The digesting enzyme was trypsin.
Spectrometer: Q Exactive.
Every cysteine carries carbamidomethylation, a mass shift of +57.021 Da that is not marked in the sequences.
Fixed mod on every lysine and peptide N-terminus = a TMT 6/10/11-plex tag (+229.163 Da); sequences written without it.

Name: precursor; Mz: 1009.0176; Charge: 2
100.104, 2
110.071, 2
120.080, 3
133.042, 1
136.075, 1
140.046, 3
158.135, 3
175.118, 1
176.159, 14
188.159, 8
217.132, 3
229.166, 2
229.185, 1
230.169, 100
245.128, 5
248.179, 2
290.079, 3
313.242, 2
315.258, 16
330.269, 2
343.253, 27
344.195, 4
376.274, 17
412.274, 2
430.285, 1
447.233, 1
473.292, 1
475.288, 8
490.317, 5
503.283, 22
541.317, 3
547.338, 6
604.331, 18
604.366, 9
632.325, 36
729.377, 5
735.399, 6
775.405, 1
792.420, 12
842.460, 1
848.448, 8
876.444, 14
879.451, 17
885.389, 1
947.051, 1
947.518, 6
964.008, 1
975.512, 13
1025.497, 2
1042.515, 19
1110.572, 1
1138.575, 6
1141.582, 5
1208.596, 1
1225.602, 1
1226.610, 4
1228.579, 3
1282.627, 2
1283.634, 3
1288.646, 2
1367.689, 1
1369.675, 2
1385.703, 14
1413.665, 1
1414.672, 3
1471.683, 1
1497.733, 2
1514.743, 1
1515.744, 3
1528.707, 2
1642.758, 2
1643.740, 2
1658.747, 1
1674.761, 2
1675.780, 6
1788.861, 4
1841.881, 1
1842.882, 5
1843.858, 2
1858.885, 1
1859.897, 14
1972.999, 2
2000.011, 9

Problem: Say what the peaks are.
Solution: y1 = 376.27; y2 = 490.32; y3 = 547.34; y5 = 735.40; y6 = 792.42; y7 = 879.45; y8 = 1042.52; y9 = 1141.58; y10 = 1288.65; y11 = 1385.70; y12 = 1514.74; y13 = 1674.76; b1 = 343.25; b2 = 503.28; b3 = 632.33; b4 = 729.38; b5 = 876.44; b6 = 975.51; b7 = 1138.58; b8 = 1225.60; b9 = 1282.63; b10 = 1413.67; y2-NH3 = 473.29; y8-NH3 = 1025.50; y11-H2O = 1367.69; a1 = 315.26; a2 = 475.29; a3 = 604.33; a5 = 848.45; a6 = 947.52; internal PF-CO = 217.13; internal PF = 245.13; internal CE = 290.08; internal PFV = 344.20; immonium F = 120.08; immonium C(cam) = 133.04; immonium Y = 136.08; tag ion = 230.17

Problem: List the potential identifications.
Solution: LCEPFVYSGMGGNK [confident]